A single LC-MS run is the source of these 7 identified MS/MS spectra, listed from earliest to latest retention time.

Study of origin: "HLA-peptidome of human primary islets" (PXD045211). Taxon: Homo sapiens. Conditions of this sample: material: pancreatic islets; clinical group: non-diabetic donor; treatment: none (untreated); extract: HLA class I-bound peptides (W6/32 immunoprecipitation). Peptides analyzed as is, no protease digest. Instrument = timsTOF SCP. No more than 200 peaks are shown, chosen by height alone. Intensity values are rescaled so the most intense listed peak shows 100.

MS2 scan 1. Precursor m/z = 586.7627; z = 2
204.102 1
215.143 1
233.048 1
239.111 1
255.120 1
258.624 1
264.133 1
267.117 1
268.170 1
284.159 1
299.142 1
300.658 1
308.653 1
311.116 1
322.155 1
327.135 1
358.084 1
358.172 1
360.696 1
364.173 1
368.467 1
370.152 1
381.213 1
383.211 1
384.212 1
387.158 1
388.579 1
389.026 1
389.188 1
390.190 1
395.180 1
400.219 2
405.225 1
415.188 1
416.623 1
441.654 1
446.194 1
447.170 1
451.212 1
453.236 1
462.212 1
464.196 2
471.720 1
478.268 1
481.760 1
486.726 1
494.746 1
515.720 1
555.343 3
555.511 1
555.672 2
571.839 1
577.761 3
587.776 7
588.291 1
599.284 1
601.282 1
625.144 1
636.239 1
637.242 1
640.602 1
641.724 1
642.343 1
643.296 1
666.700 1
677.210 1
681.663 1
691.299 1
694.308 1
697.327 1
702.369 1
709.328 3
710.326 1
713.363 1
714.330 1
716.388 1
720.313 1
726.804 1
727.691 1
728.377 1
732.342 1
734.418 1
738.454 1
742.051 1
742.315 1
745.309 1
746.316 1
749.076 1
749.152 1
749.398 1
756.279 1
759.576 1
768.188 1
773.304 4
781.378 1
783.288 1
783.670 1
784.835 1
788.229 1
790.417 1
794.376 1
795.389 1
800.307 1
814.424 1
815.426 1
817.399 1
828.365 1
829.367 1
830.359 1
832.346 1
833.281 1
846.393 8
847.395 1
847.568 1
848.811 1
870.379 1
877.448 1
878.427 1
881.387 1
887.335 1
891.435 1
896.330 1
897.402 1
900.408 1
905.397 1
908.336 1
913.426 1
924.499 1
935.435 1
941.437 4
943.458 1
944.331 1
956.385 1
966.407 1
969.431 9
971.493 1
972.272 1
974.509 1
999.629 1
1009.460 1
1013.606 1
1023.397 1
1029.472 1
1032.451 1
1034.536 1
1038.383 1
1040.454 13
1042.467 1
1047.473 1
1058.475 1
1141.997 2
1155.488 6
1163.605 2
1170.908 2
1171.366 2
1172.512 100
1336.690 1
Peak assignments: 204.10 = y_2 +AN; 400.22 = y_4 +PV; 709.33 = y_7 +GDH; 846.39 = y_8 +H; 1009.46 = y_9 +Y; 327.14 = b_2 +YY; 464.20 = b_3 +H; 636.24 = b_5 +GD; 773.30 = b_6 +H; 387.16 = b_6(2+); 870.38 = b_7 +P; 969.43 = b_8 +V; 1040.45 = b_9 +A; 828.37 = y_8-H2O; 415.19 = y_8-NH3(2+); 446.19 = b_3-H2O; 299.14 = a_2; 745.31 = a_6; 941.44 = a_8; 577.76 = precursor-H2O(2+); 1172.51 = precursor; 268.17 = int(PVA); 405.23 = int(HPVA); 447.17 = int(HGDH); 637.24 = b_5 iso1; 710.33 = y_7 iso1; 746.32 = a_6 iso1; 829.37 = y_8-H2O iso1; 847.40 = y_8 iso1
What it could be:
1. YYHGDHPVAN, probability 0.99
Precursor mass error: +5.3 ppm

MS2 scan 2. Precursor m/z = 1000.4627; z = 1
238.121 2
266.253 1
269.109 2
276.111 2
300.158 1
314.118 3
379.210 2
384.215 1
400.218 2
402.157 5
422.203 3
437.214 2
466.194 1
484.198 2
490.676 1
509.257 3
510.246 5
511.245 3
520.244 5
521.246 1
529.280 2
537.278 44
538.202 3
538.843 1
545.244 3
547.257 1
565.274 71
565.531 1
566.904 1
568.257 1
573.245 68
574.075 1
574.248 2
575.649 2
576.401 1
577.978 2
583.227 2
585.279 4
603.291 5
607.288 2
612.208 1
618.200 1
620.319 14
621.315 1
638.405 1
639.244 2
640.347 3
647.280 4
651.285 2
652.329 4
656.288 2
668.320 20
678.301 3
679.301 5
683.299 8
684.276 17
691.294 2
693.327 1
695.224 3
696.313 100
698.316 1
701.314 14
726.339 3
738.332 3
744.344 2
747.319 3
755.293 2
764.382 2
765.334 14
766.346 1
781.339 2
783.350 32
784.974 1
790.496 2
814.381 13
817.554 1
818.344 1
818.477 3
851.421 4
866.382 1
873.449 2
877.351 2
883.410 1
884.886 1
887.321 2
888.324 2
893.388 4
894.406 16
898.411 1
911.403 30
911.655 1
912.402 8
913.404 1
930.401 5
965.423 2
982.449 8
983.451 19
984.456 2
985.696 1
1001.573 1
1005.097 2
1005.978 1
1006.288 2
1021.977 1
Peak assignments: 573.25 = y_5; 701.31 = y_6 +Q; 814.38 = y_7 +I; 300.16 = b_3 +GEI; 565.27 = b_5 +QH; 696.31 = b_6 +M; 783.35 = b_7 +S; 911.40 = b_8 +Q; 683.30 = y_6-H2O; 684.28 = y_6-NH3; 547.26 = b_5-H2O; 678.30 = b_6-H2O; 679.30 = b_6-NH3; 765.33 = b_7-H2O; 893.39 = b_8-H2O; 537.28 = a_5; 668.32 = a_6; 883.41 = a_8; 982.45 = precursor-H2O; 269.11 = int(HM); 379.21 = int(IQH); 484.20 = int(QHMS); 510.25 = int(IQHM); 511.25 = int(IQHM) iso1; 574.25 = y_5 iso1; 766.35 = b_7-H2O iso1; 912.40 = b_8 iso1; 913.40 = b_8 iso2
What it could be:
1. GEIQHMSQA, probability 0.99
Precursor mass error: +11.0 ppm
Protein's organism: Homo sapiens

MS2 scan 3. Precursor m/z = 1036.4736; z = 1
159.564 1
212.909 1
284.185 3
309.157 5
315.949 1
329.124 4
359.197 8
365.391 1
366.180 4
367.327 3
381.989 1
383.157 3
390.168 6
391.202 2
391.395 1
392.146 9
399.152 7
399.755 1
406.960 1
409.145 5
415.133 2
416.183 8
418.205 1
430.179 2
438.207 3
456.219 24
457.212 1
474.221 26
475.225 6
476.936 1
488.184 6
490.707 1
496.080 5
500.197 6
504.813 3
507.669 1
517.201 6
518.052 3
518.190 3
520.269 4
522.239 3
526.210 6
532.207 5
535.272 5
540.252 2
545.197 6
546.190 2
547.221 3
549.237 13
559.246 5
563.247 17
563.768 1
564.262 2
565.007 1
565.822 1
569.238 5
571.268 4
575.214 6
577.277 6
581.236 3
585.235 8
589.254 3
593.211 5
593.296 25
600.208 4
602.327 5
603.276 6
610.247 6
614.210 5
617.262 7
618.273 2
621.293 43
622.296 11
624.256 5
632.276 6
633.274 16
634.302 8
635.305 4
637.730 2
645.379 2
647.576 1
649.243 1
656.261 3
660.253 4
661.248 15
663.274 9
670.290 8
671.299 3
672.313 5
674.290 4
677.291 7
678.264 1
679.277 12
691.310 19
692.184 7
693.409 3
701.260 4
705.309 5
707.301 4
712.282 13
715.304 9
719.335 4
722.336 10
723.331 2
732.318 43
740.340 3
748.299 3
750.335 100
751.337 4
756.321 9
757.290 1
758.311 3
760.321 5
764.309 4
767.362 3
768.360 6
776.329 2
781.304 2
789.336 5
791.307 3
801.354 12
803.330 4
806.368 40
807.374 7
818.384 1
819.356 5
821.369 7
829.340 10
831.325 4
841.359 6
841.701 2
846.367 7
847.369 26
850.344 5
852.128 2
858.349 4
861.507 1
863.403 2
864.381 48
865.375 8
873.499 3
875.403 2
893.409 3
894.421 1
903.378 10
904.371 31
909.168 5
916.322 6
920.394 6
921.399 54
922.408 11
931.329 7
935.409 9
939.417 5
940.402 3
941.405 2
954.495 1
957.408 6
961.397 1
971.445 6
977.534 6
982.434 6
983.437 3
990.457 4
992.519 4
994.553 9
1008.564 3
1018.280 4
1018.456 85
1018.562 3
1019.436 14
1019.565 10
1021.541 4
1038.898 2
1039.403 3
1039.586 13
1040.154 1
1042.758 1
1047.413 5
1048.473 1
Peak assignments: 416.18 = y_4; 563.25 = y_5 +F; 678.26 = y_6 +D; 806.37 = y_7 +K; 935.41 = y_8 +E; 359.20 = b_3 +TEK; 474.22 = b_4 +D; 621.29 = b_5 +F; 750.34 = b_6 +E; 864.38 = b_7 +N; 921.40 = b_8 +G; 399.15 = y_4-NH3; 660.25 = y_6-H2O; 661.25 = y_6-NH3; 789.34 = y_7-NH3; 456.22 = b_4-H2O; 603.28 = b_5-H2O; 732.32 = b_6-H2O; 846.37 = b_7-H2O; 847.37 = b_7-NH3; 903.38 = b_8-H2O; 904.37 = b_8-NH3; 593.30 = a_5; 722.34 = a_6; 893.41 = a_8; 1018.46 = precursor-H2O; 1019.44 = precursor-NH3; 391.20 = int(KDF); 392.15 = int(DFE); 475.23 = b_4 iso1; 622.30 = b_5 iso1; 723.33 = a_6 iso1; 751.34 = b_6 iso1; 807.37 = y_7 iso1; 865.38 = b_7 iso1; 894.42 = a_8 iso1; 922.41 = b_8 iso1
What it could be:
1. TEKDFENGP, probability 0.99
Precursor mass error: +14.9 ppm
Protein's organism: Homo sapiens

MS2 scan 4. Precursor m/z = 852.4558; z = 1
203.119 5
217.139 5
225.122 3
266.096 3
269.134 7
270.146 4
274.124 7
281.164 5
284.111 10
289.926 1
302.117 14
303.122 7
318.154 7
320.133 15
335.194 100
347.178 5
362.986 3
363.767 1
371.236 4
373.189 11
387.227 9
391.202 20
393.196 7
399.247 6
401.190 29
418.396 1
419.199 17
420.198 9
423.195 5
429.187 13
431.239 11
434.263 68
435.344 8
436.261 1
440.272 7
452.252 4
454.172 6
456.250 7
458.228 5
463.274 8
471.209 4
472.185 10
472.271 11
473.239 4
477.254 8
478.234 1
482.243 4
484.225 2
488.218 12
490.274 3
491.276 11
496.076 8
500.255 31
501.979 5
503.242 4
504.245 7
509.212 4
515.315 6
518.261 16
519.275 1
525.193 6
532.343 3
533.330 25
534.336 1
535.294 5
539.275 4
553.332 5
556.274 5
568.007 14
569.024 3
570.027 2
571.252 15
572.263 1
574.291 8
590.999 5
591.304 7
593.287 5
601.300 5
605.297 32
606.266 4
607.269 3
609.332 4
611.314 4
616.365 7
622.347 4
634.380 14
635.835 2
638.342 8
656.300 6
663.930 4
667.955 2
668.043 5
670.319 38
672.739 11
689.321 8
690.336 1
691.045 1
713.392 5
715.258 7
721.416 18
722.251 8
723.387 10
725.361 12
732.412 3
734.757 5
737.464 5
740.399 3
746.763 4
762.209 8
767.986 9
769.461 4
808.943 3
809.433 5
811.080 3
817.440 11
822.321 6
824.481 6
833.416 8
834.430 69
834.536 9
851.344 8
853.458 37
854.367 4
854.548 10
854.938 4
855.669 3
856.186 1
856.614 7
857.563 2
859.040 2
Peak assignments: 335.19 = y_3 +STK; 434.26 = y_4 +V; 533.33 = y_5 +V; 634.38 = y_6 +T; 721.42 = y_7 +S; 320.13 = b_3 +MST; 419.20 = b_4 +V; 518.26 = b_5 +V; 605.30 = b_6 +S; 515.32 = y_5-H2O; 616.37 = y_6-H2O; 401.19 = b_4-H2O; 500.26 = b_5-H2O; 391.20 = a_4; 490.27 = a_5; 834.43 = precursor-H2O; 387.23 = int(STVV); 420.20 = b_4 iso1; 534.34 = y_5 iso1
What it could be:
1. MSTVVSTK, probability 0.99
Precursor mass error: +7.4 ppm
Protein's organism: Homo sapiens

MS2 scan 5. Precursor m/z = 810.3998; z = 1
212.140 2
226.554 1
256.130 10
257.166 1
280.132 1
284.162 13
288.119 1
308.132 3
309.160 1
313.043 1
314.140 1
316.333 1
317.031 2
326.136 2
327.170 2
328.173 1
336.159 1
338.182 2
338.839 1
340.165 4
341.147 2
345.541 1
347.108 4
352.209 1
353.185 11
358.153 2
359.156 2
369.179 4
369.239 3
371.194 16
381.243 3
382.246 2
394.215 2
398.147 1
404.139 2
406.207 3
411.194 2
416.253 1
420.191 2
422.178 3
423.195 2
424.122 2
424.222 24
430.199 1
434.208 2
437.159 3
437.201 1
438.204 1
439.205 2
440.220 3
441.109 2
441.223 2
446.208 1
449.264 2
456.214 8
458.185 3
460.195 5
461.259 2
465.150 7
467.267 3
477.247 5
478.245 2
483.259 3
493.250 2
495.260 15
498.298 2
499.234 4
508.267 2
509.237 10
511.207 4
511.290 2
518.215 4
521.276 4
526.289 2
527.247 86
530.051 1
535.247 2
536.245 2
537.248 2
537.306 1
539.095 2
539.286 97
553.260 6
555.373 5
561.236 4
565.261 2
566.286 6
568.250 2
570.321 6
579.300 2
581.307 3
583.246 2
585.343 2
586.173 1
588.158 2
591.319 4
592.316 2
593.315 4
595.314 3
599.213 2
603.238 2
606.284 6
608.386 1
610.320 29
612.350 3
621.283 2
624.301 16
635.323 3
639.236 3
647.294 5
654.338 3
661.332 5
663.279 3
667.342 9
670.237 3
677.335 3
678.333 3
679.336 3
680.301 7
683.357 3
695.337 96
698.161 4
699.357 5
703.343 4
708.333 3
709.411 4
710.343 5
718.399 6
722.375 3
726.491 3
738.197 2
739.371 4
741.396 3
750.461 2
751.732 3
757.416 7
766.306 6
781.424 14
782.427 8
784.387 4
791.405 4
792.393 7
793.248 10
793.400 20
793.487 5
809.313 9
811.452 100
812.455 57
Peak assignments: 284.16 = y_3 +PAP; 371.19 = y_4 +S; 539.29 = y_6 +PA; 610.32 = y_7 +A; 739.37 = y_8 +E; 369.18 = b_4; 440.22 = b_5 +A; 527.25 = b_6 +S; 624.30 = b_7 +P; 695.34 = b_8 +A; 353.19 = y_4-H2O; 424.22 = y_5-H2O; 521.28 = y_6-H2O; 509.24 = b_6-H2O; 606.28 = b_7-H2O; 677.34 = b_8-H2O; 667.34 = a_8; 792.39 = precursor-H2O; 256.13 = int(PAS); 327.17 = int(APAS); 328.17 = int(APAS) iso1; 441.22 = b_5 iso1
What it could be:
1. AEAPASPAP, probability 0.99
Precursor mass error: +0.7 ppm

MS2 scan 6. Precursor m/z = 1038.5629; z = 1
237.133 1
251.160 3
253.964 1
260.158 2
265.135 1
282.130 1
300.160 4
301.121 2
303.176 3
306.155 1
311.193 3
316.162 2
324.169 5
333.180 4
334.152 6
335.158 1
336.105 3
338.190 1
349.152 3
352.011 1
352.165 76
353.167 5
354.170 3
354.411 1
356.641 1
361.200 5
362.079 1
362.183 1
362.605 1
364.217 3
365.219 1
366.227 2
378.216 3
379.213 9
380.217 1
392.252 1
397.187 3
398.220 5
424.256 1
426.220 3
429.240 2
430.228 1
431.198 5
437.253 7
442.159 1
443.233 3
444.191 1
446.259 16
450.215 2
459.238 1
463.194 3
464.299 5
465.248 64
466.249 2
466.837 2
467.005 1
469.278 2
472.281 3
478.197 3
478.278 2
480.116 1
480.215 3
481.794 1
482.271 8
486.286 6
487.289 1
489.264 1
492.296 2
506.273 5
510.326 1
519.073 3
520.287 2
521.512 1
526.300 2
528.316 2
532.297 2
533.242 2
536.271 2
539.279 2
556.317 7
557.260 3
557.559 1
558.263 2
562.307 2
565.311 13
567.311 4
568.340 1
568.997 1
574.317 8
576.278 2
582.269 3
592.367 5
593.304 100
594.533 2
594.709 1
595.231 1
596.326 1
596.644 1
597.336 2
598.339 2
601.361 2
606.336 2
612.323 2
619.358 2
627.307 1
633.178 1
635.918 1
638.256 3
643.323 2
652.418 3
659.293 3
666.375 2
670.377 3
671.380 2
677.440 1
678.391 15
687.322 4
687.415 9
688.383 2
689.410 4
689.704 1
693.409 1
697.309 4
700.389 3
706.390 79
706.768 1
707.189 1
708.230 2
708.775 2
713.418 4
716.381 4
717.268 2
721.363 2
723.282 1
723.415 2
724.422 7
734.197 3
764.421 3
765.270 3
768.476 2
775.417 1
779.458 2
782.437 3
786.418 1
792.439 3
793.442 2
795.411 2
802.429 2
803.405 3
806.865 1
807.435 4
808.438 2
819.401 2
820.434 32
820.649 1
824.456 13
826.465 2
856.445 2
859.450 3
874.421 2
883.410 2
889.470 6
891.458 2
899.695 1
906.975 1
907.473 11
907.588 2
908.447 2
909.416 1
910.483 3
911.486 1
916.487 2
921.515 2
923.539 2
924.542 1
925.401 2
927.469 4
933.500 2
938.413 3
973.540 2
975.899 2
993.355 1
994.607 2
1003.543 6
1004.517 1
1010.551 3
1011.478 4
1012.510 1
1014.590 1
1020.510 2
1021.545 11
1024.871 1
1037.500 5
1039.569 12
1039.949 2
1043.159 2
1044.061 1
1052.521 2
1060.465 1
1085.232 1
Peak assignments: 333.18 = y_3 +NSI; 446.26 = y_4 +I; 574.32 = y_5 +Q; 687.42 = y_6 +I; 824.46 = y_7 +H; 923.54 = y_8 +V; 352.17 = b_3 +DVH; 465.25 = b_4 +I; 593.30 = b_5 +Q; 706.39 = b_6 +I; 820.43 = b_7 +N; 907.47 = b_8 +S; 429.24 = y_4-NH3; 556.32 = y_5-H2O; 670.38 = y_6-NH3; 807.44 = y_7-NH3; 576.28 = b_5-NH3; 688.38 = b_6-H2O; 802.43 = b_7-H2O; 803.41 = b_7-NH3; 889.47 = b_8-H2O; 324.17 = a_3; 437.25 = a_4; 565.31 = a_5; 678.39 = a_6; 792.44 = a_7; 1021.55 = precursor-NH3; 237.13 = int(VH); 379.21 = int(HIQ); 443.23 = int(QINS); 469.28 = int(IQIN); 478.28 = int(VHIQ); 492.30 = int(HIQI); 353.17 = b_3 iso1; 380.22 = int(HIQ) iso1; 466.25 = b_4 iso1; 671.38 = y_6-NH3 iso1; 793.44 = a_7 iso1; 808.44 = y_7-NH3 iso1; 924.54 = y_8 iso1
What it could be:
1. DVHIQINSI, probability 0.99
Precursor mass error: +4.9 ppm
Protein's organism: Homo sapiens

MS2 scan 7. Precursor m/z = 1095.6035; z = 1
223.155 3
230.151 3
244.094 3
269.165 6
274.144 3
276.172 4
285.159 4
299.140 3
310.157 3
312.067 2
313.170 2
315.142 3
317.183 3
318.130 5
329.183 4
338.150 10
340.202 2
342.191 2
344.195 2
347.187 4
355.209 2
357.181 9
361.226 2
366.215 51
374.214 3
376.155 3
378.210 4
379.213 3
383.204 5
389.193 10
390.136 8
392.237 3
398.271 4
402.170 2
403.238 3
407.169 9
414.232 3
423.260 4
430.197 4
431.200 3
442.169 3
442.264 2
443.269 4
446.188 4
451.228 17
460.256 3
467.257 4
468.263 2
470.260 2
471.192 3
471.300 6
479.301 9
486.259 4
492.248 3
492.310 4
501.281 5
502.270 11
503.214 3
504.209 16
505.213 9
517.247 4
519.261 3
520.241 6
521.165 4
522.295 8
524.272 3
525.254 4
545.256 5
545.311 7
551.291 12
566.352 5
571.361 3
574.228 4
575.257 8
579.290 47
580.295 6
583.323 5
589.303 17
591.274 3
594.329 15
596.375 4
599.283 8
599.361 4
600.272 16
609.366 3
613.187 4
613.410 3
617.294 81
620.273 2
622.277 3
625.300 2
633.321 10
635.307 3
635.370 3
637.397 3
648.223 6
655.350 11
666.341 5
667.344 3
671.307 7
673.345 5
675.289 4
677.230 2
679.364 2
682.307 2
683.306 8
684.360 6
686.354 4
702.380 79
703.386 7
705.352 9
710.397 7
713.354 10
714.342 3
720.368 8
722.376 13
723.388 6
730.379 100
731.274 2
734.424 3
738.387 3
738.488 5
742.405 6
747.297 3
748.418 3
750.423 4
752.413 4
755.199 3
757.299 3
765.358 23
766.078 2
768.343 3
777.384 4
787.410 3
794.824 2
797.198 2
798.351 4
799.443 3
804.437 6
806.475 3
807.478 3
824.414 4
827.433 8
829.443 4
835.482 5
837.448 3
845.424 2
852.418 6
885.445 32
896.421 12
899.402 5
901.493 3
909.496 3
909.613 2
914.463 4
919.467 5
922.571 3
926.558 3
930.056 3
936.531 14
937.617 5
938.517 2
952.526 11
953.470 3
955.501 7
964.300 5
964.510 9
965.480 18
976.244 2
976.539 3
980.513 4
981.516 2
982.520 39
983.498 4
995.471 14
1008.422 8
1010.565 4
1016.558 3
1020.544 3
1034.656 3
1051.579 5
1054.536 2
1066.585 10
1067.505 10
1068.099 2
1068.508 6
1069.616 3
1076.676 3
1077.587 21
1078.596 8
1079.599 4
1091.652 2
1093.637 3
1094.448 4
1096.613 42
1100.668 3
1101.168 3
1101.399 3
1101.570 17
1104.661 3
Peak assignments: 269.17 = y_2 +HL; 366.22 = y_3 +P; 479.30 = y_4 +L; 594.33 = y_5 +D; 722.38 = y_6 +Q; 885.45 = y_7 +Y; 982.52 = y_8 +P; 374.21 = b_3 +IPY; 502.27 = b_4 +Q; 617.29 = b_5 +D; 730.38 = b_6 +L; 827.43 = b_7 +P; 964.51 = b_8 +H; 705.35 = y_6-NH3; 965.48 = y_8-NH3; 599.28 = b_5-H2O; 600.27 = b_5-NH3; 713.35 = b_6-NH3; 589.30 = a_5; 702.38 = a_6; 799.44 = a_7; 1077.59 = precursor-H2O; 244.09 = int(QD); 357.18 = int(QDL); 504.21 = int(PYQD); 520.24 = int(YQDL); 714.34 = int(PYQDLP); 505.21 = int(PYQD) iso1; 703.39 = a_6 iso1; 723.39 = y_6 iso1; 1078.60 = precursor-H2O iso1; 1079.60 = precursor-H2O iso2
What it could be:
1. IPYQDLPHL, probability 0.99
Precursor mass error: +18.4 ppm
Protein's organism: Homo sapiens